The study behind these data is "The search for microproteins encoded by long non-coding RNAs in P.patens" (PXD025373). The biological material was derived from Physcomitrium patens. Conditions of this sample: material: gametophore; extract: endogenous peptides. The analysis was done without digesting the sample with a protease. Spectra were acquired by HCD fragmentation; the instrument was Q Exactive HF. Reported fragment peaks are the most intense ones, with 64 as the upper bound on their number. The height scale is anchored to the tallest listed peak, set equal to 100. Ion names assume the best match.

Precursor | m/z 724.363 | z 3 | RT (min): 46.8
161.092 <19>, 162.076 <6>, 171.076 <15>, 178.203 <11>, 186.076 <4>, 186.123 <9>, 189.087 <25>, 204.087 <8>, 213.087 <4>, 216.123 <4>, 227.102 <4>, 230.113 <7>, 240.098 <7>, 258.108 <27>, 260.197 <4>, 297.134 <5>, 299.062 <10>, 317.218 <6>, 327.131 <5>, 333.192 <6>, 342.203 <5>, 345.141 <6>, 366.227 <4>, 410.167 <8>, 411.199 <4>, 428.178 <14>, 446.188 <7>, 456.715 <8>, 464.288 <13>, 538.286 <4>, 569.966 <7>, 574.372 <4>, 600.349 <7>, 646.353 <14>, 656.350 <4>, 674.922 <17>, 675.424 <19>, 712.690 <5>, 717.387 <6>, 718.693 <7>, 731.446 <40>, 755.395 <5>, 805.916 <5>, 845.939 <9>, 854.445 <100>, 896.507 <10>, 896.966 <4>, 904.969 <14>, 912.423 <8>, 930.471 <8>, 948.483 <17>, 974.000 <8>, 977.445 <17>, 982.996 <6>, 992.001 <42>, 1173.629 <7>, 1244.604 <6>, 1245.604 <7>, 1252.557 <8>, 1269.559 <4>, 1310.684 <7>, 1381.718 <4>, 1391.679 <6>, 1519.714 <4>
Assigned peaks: 260.20 [y2] | 317.22 [y3] | 464.29 [y4] | 731.45 [y7] | 366.23 [y7^2+] | 1173.63 [y11] | 1310.68 [y12] | 1381.72 [y13] | 755.40 [y15^2+] | 805.92 [y16^2+] | 854.45 [y17^2+] | 904.97 [y18^2+] | 948.48 [y19^2+] | 992.00 [y20^2+] | 189.09 [b2] | 845.94 [y17-17^2+] | 983.00 [y20-18^2+] | 171.08 [b2-18] | 258.11 [b3-18] | 345.14 [b4-18] | 446.19 [b5-18] | 161.09 [a2] | 718.69 [p-17^3+] | 186.12 [int(GK)] | 230.11 [int(TGA)] | 333.19 [int(FGK)] | 600.35 [int(PGIFGK)]
Best hit: STSSTPTGAAHNEAQPGIFGKL, 99%
Modified residues: none
Chemical formula: C93H147N27O33
Calculated monoisotopic mass: 2170.0655 Da
Share of listed intensity explained: 60%
Precursor neutral mass: 2170.067 Da